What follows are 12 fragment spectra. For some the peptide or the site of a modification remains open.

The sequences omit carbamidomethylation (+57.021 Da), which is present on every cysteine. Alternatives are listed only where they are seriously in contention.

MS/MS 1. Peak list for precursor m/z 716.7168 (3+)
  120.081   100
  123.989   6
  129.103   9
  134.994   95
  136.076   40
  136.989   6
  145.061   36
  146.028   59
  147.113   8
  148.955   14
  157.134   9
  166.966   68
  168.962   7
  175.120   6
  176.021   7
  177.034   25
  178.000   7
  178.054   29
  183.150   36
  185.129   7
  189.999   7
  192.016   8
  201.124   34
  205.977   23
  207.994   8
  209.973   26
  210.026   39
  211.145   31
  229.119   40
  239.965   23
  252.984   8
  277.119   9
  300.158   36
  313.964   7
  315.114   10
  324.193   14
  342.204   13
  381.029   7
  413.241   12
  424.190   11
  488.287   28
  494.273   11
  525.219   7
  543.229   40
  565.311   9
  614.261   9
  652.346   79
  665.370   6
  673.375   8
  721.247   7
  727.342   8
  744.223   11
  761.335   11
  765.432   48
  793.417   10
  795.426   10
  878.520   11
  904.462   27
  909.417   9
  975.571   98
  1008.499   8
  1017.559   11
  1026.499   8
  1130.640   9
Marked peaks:
175.120,y(1)
494.273,y(4)
565.311,y(5)
652.346,y(6)
765.432,y(7)
878.520,y(8)
975.571,y(9)
488.287,y(9) 2+
229.119,b(2)
342.204,b(3)
413.241,b(4)
727.342,b(7)
1026.499,b(10)
324.193,b(3)-H2O
1008.499,b(10)-H2O
201.124,a(2)
300.158,internal-LDA
315.114,internal-PGC
543.229,internal-PGCLD
614.261,internal-PGCLDA
120.081,Imm-F
136.076,Imm-Y
Suggested sequence: EVLAPGCLDAFPLLSAYVGR
Reliability: almost certain, 99%
Other candidates: n/a
Mods: only the fixed ones
Intensity explained: 47%
Bonds covered: 12 of 19
Measured neutral mass: 2147.129 Da

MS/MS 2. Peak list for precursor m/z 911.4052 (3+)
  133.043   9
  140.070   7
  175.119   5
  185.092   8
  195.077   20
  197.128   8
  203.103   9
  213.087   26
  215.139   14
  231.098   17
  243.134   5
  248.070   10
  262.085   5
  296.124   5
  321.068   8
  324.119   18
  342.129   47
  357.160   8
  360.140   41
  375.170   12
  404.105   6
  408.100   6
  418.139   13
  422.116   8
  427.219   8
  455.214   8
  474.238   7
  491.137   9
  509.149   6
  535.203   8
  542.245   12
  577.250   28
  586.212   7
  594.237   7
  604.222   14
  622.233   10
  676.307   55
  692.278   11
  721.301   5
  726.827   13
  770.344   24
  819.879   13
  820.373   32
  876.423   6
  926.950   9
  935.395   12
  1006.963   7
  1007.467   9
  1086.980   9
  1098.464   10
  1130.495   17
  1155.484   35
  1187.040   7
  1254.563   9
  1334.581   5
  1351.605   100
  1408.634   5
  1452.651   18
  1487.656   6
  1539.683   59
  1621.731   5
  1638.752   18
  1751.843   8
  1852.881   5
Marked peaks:
175.119,y(1)
577.250,y(4)
692.278,y(5)
820.373,y(6)
935.395,y(7)
1098.464,y(8)
1155.484,y(9)
1254.563,y(10)
1351.605,y(11)
676.307,y(11) 2+
1452.651,y(12)
726.827,y(12) 2+
1539.683,y(13)
770.344,y(13) 2+
1638.752,y(14)
819.879,y(14) 2+
1751.843,y(15)
876.423,y(15) 2+
1852.881,y(16)
926.950,y(16) 2+
1006.963,y(17) 2+
1086.980,y(18) 2+
1130.495,y(19) 2+
1187.040,y(20) 2+
231.098,b(2)
360.140,b(3)
1334.581,y(11)-NH3
1621.731,y(14)-NH3
213.087,b(2)-H2O
342.129,b(3)-H2O
455.214,b(4)-H2O
542.245,b(5)-H2O
203.103,a(2)
197.128,internal-PV
215.139,internal-TL
243.134,internal-EI
248.070,internal-SC
262.085,internal-CT
321.068,internal-CC
357.160,internal-CTL-H2O
375.170,internal-CTL
404.105,internal-CCT-H2O
408.100,internal-SCC
422.116,internal-CCT
474.238,internal-CTLV
509.149,internal-SCCT
535.203,internal-CCTL
133.043,Imm-C(cam)
1007.467,y(17) 2+ M+1
Suggested sequence: ETEISCCTLVSTPVGYDKDNCQR
Reliability: almost certain, 99%
Other candidates: n/a
Mods: only the fixed ones
Intensity explained: 85%
Bonds covered: 19 of 22
Measured neutral mass: 2731.194 Da

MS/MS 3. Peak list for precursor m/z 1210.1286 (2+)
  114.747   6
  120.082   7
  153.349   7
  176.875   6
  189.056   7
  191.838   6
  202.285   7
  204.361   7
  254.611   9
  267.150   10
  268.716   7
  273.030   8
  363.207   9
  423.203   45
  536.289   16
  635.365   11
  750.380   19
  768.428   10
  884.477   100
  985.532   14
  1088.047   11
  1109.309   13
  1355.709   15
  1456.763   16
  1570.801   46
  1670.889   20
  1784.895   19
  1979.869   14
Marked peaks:
884.477,y(7)
985.532,y(8)
1355.709,y(12)
1456.763,y(13)
1570.801,y(14)
1784.895,y(16)
423.203,b(3)
536.289,b(4)
750.380,b(6)
267.150,a(2)
120.082,Imm-F
Suggested sequence: FFQLVDVNTGAELTPHQTFVR
Reliability: highly likely, 90%
Other candidates: n/a
Mods: none
Intensity explained: 66%
Bonds covered: 9 of 20
Measured neutral mass: 2418.243 Da

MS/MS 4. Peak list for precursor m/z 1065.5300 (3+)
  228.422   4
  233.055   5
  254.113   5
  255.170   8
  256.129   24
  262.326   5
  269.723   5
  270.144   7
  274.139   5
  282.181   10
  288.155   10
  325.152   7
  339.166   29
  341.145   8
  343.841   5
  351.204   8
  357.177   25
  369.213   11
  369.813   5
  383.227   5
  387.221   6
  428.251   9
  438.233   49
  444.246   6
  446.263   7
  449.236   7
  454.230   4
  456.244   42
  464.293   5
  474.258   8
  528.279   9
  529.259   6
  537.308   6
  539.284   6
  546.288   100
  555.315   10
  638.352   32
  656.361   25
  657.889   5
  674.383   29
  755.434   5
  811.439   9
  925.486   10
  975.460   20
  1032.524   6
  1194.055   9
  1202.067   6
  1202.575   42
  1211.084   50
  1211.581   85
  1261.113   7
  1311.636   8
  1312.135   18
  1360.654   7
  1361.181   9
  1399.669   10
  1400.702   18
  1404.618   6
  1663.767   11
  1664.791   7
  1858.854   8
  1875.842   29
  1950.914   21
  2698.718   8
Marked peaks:
449.236,y(4)
546.288,y(5)
811.439,y(7)
925.486,y(8)
1399.669,y(12)
1663.767,y(14)
1950.914,y(17)
1211.581,y(22) 2+
1311.636,y(24) 2+
1361.181,y(25) 2+
288.155,b(3)
474.258,b(5)
674.383,b(7)
1261.113,b(24) 2+
528.279,y(5)-H2O
529.259,y(5)-NH3
1875.842,y(16)-H2O
1202.575,y(22)-H2O 2+
270.144,b(3)-H2O
357.177,b(4)-H2O
456.244,b(5)-H2O
555.315,b(6)-H2O
656.361,b(7)-H2O
755.434,b(8)-H2O
446.263,a(5)
256.129,internal-SSV-H2O
274.139,internal-SSV
1312.135,y(24) 2+ M+1
Suggested sequence: SLSSVVTVPSSSLGTQ(+0.98)TYTCNVNHKPSNTK
Reliability: about even, 45%
Other candidates: SLSSVVTVPSSSLGTQTYTCNVNHKPSNTK with an M+1 precursor [less likely, 35%]; SLSSVVTVPSSSLGTQTYTCN(+0.98)VNHKPSNTK [less likely, 10%]
Measured neutral mass: 3193.568 Da

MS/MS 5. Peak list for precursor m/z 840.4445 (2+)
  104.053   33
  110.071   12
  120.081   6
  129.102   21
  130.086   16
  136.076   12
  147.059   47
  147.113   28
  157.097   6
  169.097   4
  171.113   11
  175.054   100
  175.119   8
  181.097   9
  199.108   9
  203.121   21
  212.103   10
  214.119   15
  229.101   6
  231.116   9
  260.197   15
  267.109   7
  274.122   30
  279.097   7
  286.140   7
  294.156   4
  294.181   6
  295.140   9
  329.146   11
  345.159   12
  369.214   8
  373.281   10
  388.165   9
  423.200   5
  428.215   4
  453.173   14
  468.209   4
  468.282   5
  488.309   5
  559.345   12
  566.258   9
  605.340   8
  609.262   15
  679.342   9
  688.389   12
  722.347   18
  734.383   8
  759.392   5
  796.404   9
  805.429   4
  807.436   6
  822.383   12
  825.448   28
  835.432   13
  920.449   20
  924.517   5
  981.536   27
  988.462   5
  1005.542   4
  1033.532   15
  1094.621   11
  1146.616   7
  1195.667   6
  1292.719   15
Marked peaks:
147.113,y(1)
260.197,y(2)
373.281,y(3)
488.309,y(4)
559.345,y(5)
688.389,y(6)
825.448,y(7)
924.517,y(8)
981.536,y(9)
1094.621,y(10)
1195.667,y(11)
1292.719,y(12)
175.054,b(1)
274.122,b(2)
388.165,b(3)
129.102,y(1)-H2O
130.086,y(1)-NH3
807.436,y(7)-H2O
147.059,a(1)
157.097,internal-GV
171.113,internal-LG
181.097,internal-PT-H2O
199.108,internal-PT
212.103,internal-NP
214.119,internal-VN
267.109,internal-HE
294.156,internal-GVH
369.214,internal-PTLG
423.200,internal-GVHE
453.173,internal-HEAD
468.282,internal-PTLGV
605.340,internal-PTLGVH
104.053,Imm-M
110.071,Imm-H
Suggested sequence: (+43.01)-MVNPTLGVHEADLLK
Reliability: almost certain, 99%
Other candidates: n/a
Mods: carbamylation on the N-terminus
Intensity explained: 67%
Bonds covered: 14 of 14
Measured neutral mass: 1678.874 Da

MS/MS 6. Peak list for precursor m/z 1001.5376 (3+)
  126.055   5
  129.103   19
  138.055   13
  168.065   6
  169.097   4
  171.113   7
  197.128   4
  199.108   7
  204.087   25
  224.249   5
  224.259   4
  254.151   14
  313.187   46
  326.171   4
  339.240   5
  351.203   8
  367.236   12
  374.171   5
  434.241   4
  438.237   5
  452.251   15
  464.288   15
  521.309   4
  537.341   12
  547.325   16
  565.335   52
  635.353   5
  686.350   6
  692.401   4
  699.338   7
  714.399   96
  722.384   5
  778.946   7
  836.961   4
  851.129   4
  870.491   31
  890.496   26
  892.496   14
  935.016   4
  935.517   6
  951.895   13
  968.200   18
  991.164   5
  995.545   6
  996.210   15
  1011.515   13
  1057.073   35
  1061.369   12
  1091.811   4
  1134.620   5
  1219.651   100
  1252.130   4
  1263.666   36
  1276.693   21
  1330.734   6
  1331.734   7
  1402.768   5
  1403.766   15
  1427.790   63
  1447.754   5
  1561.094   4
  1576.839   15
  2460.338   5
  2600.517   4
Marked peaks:
635.353,y(5)
722.384,y(6)
892.496,y(8)
1330.734,y(12)
1427.790,y(13)
714.399,y(13) 2+
870.491,y(16) 2+
1057.073,y(19) 2+
1219.651,y(22) 2+
1402.768,y(26) 2+
935.517,y(26) 3+
199.108,b(2)
452.251,b(5)
565.335,b(6)
890.496,b(9)
1134.620,b(11)
1263.666,b(12)
1447.754,b(14)
935.016,b(18) 2+
438.237,y(8)-NH3 2+
434.241,b(5)-H2O
547.325,b(6)-H2O
171.113,a(2)
537.341,a(6)
995.545,prec-H2O 3+
197.128,internal-PV
254.151,internal-GPV
313.187,internal-PSK
326.171,internal-PEV
351.203,internal-PGPV
367.236,internal-GPVI
374.171,internal-PFE
464.288,internal-PGPVI
686.350,internal-PFEPSK
699.338,internal-PEVPFE
1331.734,y(12) M+1
Suggested sequence: TPGPVIPEVPFEPSKPPVIEGLSPTVYR
Reliability: highly likely, 90%
Other candidates: n/a
Mods: none
Intensity explained: 73%
Bonds covered: 13 of 27
Measured neutral mass: 3001.591 Da

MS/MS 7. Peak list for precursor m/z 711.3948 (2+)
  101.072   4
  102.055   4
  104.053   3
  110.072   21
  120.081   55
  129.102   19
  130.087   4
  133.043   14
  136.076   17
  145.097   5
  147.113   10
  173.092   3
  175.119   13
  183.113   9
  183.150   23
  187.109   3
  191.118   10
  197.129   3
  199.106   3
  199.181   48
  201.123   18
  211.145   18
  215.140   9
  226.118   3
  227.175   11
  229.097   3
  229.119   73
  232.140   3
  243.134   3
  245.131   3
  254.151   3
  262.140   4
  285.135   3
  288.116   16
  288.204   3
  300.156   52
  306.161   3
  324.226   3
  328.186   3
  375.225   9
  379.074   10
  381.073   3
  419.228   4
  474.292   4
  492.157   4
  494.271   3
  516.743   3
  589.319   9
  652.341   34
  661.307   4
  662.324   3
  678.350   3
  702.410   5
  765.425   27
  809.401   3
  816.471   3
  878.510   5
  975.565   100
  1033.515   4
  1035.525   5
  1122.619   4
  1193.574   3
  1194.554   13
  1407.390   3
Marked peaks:
175.119,y(1)
232.140,y(2)
494.271,y(4)
652.341,y(6)
765.425,y(7)
878.510,y(8)
975.565,y(9)
1122.619,y(10)
229.119,b(2)
300.156,b(3)
201.123,a(2)
183.150,internal-PL-CO
199.181,internal-LL-CO
211.145,internal-PL
227.175,internal-LL
324.226,internal-PLL
120.081,Imm-F
136.076,Imm-Y
Suggested sequence: LDAFPLLSAYVGR
Reliability: almost certain, 99%
Other candidates: n/a
Mods: none
Intensity explained: 66%
Bonds covered: 9 of 12
Measured neutral mass: 1420.775 Da

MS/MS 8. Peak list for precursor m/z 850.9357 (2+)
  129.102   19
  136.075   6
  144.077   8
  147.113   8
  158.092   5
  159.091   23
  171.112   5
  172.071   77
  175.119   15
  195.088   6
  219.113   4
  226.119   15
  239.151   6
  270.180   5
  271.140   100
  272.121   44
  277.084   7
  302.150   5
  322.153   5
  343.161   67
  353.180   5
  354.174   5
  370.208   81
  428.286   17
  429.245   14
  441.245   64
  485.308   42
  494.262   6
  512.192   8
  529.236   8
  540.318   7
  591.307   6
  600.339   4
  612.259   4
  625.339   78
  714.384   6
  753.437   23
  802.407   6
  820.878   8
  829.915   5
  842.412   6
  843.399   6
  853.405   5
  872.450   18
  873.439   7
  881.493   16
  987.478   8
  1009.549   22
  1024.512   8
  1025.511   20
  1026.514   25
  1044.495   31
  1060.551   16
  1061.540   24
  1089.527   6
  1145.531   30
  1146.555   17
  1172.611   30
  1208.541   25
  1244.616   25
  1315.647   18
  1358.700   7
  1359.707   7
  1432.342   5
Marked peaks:
175.119,y(1)
625.339,y(6)
753.437,y(7)
881.493,y(8)
441.245,y(8) 2+
1009.549,y(9)
1172.611,y(10)
1358.700,y(11)
272.121,b(2)
343.161,b(3)
529.236,b(4)
158.092,y(1)-NH3
842.412,prec-NH3 2+
354.174,internal-PGQA
136.075,Imm-Y
159.091,Imm-W
1359.707,y(11) M+1
Suggested sequence: (+43.01)-N(+0.98)LAWYQQKPGQAPR
Reliability: highly likely, 90%
Other candidates: n/a
Mods: carbamylation on the N-terminus and deamidation on N1
Intensity explained: 35%
Bonds covered: 8 of 13
Measured neutral mass: 1699.857 Da

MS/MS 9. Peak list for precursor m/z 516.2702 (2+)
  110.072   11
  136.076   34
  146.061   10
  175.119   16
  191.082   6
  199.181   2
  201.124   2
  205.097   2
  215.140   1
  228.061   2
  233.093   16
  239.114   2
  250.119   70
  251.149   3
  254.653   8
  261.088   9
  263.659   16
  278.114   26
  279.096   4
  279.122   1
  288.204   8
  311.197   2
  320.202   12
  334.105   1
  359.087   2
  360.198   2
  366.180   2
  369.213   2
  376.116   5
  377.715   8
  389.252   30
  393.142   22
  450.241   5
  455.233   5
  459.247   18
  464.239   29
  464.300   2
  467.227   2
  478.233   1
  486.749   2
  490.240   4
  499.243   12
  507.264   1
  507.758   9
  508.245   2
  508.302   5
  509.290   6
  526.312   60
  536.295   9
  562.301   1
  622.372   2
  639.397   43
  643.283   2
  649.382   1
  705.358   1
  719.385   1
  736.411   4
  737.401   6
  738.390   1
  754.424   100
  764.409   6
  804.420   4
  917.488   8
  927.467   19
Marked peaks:
175.119,y(1)
288.204,y(2)
389.252,y(3)
526.312,y(4)
263.659,y(4) 2+
639.397,y(5)
320.202,y(5) 2+
754.424,y(6)
377.715,y(6) 2+
917.488,y(7)
459.247,y(7) 2+
278.114,b(2)
393.142,b(3)
643.283,b(5)
508.302,y(4)-H2O
509.290,y(4)-NH3
254.653,y(4)-H2O 2+
622.372,y(5)-NH3
311.197,y(5)-H2O 2+
736.411,y(6)-H2O
737.401,y(6)-NH3
450.241,y(7)-H2O 2+
261.088,b(2)-NH3
376.116,b(3)-NH3
250.119,a(2)
507.264,prec-H2O 2+
507.758,prec-NH3 2+
215.140,internal-TL
239.114,internal-HT
251.149,internal-IH
279.096,internal-YD
366.180,internal-DIH
467.227,internal-DIHT
110.072,Imm-H
136.076,Imm-Y
Suggested sequence: NYDIHTLR
Reliability: almost certain, 99%
Other candidates: n/a
Mods: none
Intensity explained: 79%
Bonds covered: 7 of 7
Measured neutral mass: 1030.526 Da

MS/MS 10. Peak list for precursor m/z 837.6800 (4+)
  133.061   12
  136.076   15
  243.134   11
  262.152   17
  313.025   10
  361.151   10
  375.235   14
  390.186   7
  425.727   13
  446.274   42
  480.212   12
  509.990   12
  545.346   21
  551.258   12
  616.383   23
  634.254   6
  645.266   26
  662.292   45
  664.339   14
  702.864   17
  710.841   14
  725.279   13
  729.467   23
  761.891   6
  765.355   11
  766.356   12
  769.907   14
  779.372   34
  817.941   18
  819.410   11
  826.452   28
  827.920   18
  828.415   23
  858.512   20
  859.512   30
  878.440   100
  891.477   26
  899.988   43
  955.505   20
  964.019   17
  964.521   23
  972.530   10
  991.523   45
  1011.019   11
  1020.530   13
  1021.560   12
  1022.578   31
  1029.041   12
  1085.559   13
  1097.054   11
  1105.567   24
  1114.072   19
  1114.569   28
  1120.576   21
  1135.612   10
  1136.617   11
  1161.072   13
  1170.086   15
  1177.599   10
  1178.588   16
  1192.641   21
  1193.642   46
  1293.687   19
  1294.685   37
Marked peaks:
262.152,y(2)
375.235,y(3)
446.274,y(4)
545.346,y(5)
616.383,y(6)
729.467,y(7)
858.512,y(8)
1021.560,y(9)
1135.612,y(10)
1192.641,y(11)
1293.687,y(12)
1170.086,y(22) 2+
702.864,y(13)-NH3 2+
827.920,y(15)-NH3 2+
1161.072,y(22)-H2O 2+
991.523,b(9)-H2O
480.212,internal-YSQT
136.076,Imm-Y
828.415,y(15)-NH3 2+ M+1
1136.617,y(10) M+1
Suggested sequence: SFFNSAVQKAAPGSQRYSQTGNYELAVALSR
Reliability: highly likely, 90%
Other candidates: n/a
Mods: none
Intensity explained: 30%
Bonds covered: 12 of 30
Measured neutral mass: 3346.691 Da

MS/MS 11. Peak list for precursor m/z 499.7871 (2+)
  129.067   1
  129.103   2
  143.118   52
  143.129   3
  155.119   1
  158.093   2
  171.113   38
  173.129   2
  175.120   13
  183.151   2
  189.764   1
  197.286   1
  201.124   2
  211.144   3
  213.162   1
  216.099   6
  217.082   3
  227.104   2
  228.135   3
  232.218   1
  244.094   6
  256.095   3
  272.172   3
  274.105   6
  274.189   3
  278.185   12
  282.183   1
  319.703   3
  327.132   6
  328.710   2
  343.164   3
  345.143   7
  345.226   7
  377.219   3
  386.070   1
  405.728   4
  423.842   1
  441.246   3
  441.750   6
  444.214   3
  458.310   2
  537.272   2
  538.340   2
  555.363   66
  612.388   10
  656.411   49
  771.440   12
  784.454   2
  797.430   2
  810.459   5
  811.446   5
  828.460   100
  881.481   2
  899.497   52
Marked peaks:
175.120,y(1)
274.189,y(2)
345.226,y(3)
458.310,y(4)
555.363,y(5)
278.185,y(5) 2+
656.411,y(6)
328.710,y(6) 2+
771.440,y(7)
828.460,y(8)
899.497,y(9)
171.113,b(2)
228.135,b(3)
343.164,b(4)
444.214,b(5)
158.093,y(1)-NH3
538.340,y(5)-NH3
319.703,y(6)-H2O 2+
377.219,y(7)-H2O 2+
405.728,y(8)-H2O 2+
881.481,y(9)-H2O
441.246,y(9)-H2O 2+
143.118,a(2)
129.067,internal-AG
183.151,internal-PL-CO
211.144,internal-PL
217.082,internal-DT
244.094,internal-AGD
256.095,internal-GDT-H2O
274.105,internal-GDT
282.183,internal-PLA
345.143,internal-AGDT
Suggested sequence: VAGDTPLAVR
Reliability: almost certain, 99%
Other candidates: n/a
Mods: none
Intensity explained: 87%
Bonds covered: 9 of 9
Measured neutral mass: 997.560 Da

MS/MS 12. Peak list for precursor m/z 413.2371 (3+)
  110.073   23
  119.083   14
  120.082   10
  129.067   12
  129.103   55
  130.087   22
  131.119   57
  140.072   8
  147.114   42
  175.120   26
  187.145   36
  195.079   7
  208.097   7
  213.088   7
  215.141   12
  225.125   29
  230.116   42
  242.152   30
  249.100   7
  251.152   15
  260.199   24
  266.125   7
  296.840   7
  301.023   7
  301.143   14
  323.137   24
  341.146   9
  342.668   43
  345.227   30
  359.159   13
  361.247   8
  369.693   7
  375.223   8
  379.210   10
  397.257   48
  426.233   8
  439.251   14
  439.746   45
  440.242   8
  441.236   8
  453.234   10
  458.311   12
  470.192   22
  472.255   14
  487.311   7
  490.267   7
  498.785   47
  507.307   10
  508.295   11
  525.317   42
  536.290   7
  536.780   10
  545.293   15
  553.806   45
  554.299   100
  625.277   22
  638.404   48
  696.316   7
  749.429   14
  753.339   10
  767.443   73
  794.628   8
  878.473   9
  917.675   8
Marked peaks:
147.114,y(1)
260.199,y(2)
397.257,y(3)
525.317,y(4)
638.404,y(5)
767.443,y(6)
498.785,y(8) 2+
242.152,b(2)
129.103,y(1)-H2O
130.087,y(1)-NH3
507.307,y(4)-H2O
508.295,y(4)-NH3
749.429,y(6)-H2O
375.223,y(6)-H2O 2+
878.473,y(7)-NH3
439.251,y(7)-H2O 2+
439.746,y(7)-NH3 2+
490.267,y(8)-NH3 2+
553.806,y(9)-H2O 2+
554.299,y(9)-NH3 2+
225.125,b(2)-NH3
230.116,internal-QT
251.152,internal-HL
266.125,internal-QH
341.146,internal-TQE-H2O
359.159,internal-TQE
379.210,internal-LQH
110.073,Imm-H
Suggested sequence: LQTQELQHLK
Reliability: almost certain, 99%
Other candidates: n/a
Mods: none
Intensity explained: 62%
Bonds covered: 7 of 9
Measured neutral mass: 1236.689 Da

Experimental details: Origin (species): Homo sapiens. Frag. method: HCD.